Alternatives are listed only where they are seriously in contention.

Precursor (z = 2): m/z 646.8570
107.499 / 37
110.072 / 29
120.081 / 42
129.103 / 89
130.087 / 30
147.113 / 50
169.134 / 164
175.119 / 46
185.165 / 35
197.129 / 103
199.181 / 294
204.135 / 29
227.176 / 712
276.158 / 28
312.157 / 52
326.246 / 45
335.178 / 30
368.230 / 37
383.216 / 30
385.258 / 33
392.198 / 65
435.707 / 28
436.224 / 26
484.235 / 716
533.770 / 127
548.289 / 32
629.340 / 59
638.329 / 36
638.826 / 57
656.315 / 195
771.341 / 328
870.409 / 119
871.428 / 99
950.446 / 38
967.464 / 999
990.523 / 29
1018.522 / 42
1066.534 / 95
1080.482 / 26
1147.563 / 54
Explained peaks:
110.072: Imm-H
169.134: internal-VP-CO
175.119: y1
197.129: internal-VP
199.181: a2
227.176: b2
312.157: internal-PVD
326.246: b3
383.216: y3
435.707: y8^2+
484.235: y9^2+
533.770: y10^2+
656.315: y6
771.341: y7
870.409: y8
967.464: y9
1066.534: y10
Top candidate: ILVPVDGSEHAR (firm)
Molecular formula: C56H93N17O18
Calculated mass: 1291.6884 Da
Precursor error: +8.5 ppm
Share of listed intensity explained: 80%
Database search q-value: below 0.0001
Protein's organism: Nitratidesulfovibrio vulgaris

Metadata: Species listed for the study: Nitratidesulfovibrio vulgaris str. Hildenborough and Methanococcus maripaludis S2. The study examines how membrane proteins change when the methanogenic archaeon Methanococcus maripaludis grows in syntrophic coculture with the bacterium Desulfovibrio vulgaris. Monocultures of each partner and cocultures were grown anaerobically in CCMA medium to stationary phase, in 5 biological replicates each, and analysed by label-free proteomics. Sample details: material: whole cells; medium: CCMA medium, anaerobic, 37 °C; time: stationary phase. Digested with trypsin. Instrument and fragmentation method: Orbitrap Exploris 480, HCD.